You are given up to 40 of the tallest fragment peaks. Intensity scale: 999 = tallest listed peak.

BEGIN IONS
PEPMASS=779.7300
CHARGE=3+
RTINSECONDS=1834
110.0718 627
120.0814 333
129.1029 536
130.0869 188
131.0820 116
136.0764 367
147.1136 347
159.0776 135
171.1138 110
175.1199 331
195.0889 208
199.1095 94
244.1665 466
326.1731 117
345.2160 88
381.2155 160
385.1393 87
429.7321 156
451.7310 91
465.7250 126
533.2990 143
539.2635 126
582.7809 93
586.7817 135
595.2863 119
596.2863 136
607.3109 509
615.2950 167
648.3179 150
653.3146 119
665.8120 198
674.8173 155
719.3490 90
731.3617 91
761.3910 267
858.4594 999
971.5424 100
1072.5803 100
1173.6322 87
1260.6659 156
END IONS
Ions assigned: 147.1136 -> y1 | 244.1665 -> y2 | 345.2160 -> y3 | 533.2990 -> y5 | 648.3179 -> y6 | 761.3910 -> y7 | 858.4594 -> y8 | 429.7321 -> y8²⁺ | 971.5424 -> y9 | 1072.5803 -> y10 | 1173.6322 -> y11 | 1260.6659 -> y12 | 159.0776 -> b2 | 595.2863 -> b6 | 465.7250 -> b9²⁺ | 539.2635 -> b10²⁺ | 582.7809 -> b11²⁺ | 129.1029 -> y1-H2O | 130.0869 -> y1-NH3 | 674.8173 -> b13-H2O²⁺ | 731.3617 -> b14-H2O²⁺ | 131.0820 -> a2 | 171.1138 -> PT-CO internal | 199.1095 -> PT internal | 326.1731 -> PLD internal | 110.0718 -> imm H | 120.0814 -> imm F
Peptide candidates:
#1 ASPTHTPTHFSTTIPLDSTTPK (secure)
Precursor error: +1.4 ppm
Intensity explained: 70%
Cleavages seen: 14 of 21
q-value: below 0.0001
Measured neutral mass: 2336.168 Da
Order not fixed by the main ion series: A1-S2, P3-T6, P7-H9, S18-T19

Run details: Proteolysis was carried out with trypsin. MS2 fragmentation method: HCD.